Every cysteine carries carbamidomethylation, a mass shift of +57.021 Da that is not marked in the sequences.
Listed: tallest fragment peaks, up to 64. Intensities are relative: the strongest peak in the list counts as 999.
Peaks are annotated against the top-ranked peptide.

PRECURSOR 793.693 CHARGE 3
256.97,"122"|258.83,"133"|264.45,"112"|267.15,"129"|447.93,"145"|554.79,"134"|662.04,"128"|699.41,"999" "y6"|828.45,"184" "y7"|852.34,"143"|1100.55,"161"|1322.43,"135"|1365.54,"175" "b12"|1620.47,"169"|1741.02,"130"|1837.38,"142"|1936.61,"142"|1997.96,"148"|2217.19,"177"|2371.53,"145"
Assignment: WYDRDDPSGTGDWEPLSNLR
Certainty: possible, 60%
Measured neutral mass: 2378.057 Da

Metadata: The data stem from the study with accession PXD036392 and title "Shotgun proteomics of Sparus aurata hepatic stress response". The sample was sourced from Sparus aurata. The sample: material: liver; trial: overcrowding; time: 54 days. Cleaved with trypsin. Recorded on Q Exactive.